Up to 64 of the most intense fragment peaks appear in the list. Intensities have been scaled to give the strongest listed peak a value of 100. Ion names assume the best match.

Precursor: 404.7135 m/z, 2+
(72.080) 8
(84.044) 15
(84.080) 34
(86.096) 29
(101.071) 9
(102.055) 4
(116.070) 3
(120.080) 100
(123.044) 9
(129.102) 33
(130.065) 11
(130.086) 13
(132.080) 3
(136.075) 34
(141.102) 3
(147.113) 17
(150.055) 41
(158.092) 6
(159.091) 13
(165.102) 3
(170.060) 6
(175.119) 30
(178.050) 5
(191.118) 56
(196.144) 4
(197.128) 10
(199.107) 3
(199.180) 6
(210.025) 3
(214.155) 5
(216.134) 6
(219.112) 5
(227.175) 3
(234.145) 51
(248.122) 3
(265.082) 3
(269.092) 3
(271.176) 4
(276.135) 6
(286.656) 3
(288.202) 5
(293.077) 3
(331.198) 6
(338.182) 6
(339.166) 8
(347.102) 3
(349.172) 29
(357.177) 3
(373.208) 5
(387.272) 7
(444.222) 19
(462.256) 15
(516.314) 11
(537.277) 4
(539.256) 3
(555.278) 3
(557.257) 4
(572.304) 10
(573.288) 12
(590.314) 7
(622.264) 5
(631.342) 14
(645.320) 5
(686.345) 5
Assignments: 147.113 y1, 234.145 y2, 349.172 y3, 462.256 y4, 590.314 y5, 219.112 b2, 129.102 y1-H2O, 130.086 y1-NH3, 216.134 y2-H2O, 572.304 y5-H2O, 573.288 y5-NH3, 286.656 y5-H2O++, 191.118 a2, 276.135 internal-FQ, 357.177 internal-QIN[+0.9840], 84.044 Imm-Q-NH3, 84.080 Imm-K-NH3, 86.096 Imm-L/I, 101.071 Imm-Q, 120.080 Imm-F
Call: AFQIN[+0.9840]SK (confidence 0.99)
PTMs: deamidation on N5; Calculated mass: 807.4127 Da; Precursor error: -0.3 ppm; Explained intensity: 57%; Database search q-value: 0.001; Protein match: Protein TRIGALACTOSYLDIACYLGLYCEROL 2 (KIW84_020685, A0A9D5B2Y1); Position in protein: 120-126; Neutral mass: 807.412 Da; Residues whose order the peaks leave open: A1-F2

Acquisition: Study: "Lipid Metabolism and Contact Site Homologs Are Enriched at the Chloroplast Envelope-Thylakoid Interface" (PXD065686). organism=Lathyrus oleraceus. Sample conditions: material: chloroplast membrane fraction; extract: sucrose gradient membrane fraction, in-gel tryptic digest. Enzyme: trypsin. Run on Orbitrap Eclipse.